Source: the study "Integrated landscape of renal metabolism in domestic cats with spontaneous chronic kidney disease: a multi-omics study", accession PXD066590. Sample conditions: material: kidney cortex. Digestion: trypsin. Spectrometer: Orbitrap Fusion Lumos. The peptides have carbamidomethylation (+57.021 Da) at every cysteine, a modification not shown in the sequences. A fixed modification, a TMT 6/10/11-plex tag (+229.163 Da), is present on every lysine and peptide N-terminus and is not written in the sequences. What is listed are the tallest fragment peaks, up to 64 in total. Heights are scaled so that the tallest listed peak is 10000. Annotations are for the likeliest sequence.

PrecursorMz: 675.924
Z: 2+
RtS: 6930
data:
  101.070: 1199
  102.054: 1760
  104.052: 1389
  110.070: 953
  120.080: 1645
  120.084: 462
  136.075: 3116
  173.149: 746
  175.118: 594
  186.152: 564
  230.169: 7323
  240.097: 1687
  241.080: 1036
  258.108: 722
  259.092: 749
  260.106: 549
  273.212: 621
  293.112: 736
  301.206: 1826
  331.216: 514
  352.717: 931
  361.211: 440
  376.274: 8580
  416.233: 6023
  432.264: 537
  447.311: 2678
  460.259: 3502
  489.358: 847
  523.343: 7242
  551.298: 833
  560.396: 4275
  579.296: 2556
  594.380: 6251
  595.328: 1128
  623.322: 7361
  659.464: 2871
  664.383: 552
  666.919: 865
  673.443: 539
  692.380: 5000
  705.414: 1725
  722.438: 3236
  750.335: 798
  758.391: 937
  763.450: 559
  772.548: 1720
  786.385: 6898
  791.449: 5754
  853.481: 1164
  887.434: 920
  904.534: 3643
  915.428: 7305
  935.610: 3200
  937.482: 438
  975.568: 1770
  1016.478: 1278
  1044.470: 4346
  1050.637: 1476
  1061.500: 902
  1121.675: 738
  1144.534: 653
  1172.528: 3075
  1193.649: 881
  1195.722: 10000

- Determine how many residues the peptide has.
  8 residues.

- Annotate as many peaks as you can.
  y1 +K (376.274), y2 +A (447.311), y3 +L (560.396), y4 +V (659.464), y5 +L (772.548), y6 +Y (935.610), y7 +D (1050.637), b1 +A (301.206), b2 +D (416.233), b3 +Y (579.296), b4 +L (692.380), b5 +V (791.449), b6 +L (904.534), b7 +A (975.568), a1 (273.212), a3 (551.298), a4 (664.383), a5 (763.450), prec-H2O²⁺ (666.919), immonium Y (136.075), cleaved tag (230.169)

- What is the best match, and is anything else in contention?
  ADYLVLAK (99%)

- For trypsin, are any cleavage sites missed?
  None.

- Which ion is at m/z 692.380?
  For m/z 692.380, the assignment is b4: the first 4 residues (ADYL), charge 1+.

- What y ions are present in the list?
  y1, y2, y3, y4, y5, y6 and y7.